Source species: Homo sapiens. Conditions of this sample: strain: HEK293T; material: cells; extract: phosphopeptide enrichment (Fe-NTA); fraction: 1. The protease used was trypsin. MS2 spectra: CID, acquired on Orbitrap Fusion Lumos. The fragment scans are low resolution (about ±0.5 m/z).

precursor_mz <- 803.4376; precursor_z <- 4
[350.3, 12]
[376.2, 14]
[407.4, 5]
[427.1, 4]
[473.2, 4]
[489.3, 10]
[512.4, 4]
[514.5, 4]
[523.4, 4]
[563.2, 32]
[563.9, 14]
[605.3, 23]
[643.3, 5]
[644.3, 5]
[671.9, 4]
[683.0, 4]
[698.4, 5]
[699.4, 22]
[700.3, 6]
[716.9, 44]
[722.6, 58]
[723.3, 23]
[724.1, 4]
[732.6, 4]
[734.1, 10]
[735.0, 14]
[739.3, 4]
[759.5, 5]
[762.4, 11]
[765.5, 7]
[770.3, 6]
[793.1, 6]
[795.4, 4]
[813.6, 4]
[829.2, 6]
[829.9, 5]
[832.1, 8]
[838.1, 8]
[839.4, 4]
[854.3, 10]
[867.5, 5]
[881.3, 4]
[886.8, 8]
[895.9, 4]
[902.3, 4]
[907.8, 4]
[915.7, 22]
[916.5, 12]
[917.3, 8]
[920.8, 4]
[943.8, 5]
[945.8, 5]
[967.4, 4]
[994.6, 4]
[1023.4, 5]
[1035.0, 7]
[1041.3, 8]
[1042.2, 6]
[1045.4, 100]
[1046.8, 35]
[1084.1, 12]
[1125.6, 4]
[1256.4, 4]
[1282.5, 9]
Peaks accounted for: 350.3 y4(2+); 376.2 y1; 489.3 y2; 699.4 y4; 700.3 y4 M+1; 762.4 y12(2+); 813.6 y5; 867.5 y14(2+); 994.6 b17-H3PO4(2+); 1045.4 b7; 1084.1 y18(2+); 1125.6 y8; 1282.5 b10-H3PO4
What it could be:
1. [TMT6plex]-TQLWASEPGT[Phospho]PPLPTSLPSQNPILK[TMT6plex]: 0.98
Molecular formula: C138[13C]8H235N32[15N]2O44P
Error: +2.2 ppm
Share of listed intensity explained: 30%
Backbone bonds with an ion: 8 of 24
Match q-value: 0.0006
Taxon: Homo sapiens
Order not shown by the fragments: T1-E7, P8-P11, P12-L13, P14-L17, P18-Q20, P22-I23